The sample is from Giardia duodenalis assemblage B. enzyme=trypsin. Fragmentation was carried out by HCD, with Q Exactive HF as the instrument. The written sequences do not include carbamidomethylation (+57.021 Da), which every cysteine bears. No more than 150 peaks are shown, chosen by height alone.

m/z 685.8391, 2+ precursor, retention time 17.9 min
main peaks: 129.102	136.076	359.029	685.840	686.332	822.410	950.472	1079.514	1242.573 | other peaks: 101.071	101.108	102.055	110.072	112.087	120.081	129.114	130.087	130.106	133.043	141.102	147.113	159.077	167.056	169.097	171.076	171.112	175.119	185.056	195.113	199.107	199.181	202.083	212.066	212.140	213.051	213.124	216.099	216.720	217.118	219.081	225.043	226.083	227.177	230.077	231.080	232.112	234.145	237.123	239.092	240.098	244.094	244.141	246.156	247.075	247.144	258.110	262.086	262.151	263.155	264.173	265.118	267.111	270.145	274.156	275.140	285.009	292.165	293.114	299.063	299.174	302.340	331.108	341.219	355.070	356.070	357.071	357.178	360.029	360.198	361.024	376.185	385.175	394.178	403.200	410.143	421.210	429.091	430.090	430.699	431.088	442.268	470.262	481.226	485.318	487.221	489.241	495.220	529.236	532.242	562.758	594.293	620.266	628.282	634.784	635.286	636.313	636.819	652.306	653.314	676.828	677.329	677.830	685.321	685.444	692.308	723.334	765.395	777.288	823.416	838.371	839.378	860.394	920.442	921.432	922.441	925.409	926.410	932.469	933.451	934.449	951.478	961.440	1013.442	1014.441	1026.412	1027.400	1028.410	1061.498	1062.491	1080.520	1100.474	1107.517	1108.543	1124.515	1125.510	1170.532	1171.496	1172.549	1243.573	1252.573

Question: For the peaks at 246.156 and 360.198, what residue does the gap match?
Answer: A difference of 114.042 is observed; it matches asparagine (N), residue mass 114.043.

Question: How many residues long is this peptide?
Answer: Residues: 11.

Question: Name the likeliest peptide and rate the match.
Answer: KYEQGLYENAR 99%

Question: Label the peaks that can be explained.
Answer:
Imm-Q	101.07
a_1	101.11
Imm-E	102.06
Imm-R-NH3	112.09
Imm-R	129.11
Imm-Y	136.08
y_1	175.12
y_2	246.16
a_2	264.17
b_2-H2O	274.16
b_2-NH3	275.14
b_2	292.17
internal QGL	299.17
y_3	360.20
b_3-H2O	403.20
b_3	421.21
y_4	489.24
b_4-NH3	532.24
y_5-NH3	635.29
y_5	652.31
y_5 isotope	653.31
precursor-H2O^2	676.83
precursor-NH3^2	677.33
precursor-NH3^2 isotope	677.83
precursor^2	685.84
y_6	765.40
y_7	822.41
y_7 isotope	823.42
y_8-H2O	932.47
y_8-NH3	933.45
y_8-NH3 isotope	934.45
y_8	950.47
y_8 isotope	951.48
y_9-H2O	1061.50
y_9	1079.51
y_9 isotope	1080.52
b_9-H2O	1107.52
b_9	1125.51
y_10	1242.57
y_10 isotope	1243.57

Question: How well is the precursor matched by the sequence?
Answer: We calculate m/z 685.8386, so the error is +0.7 ppm.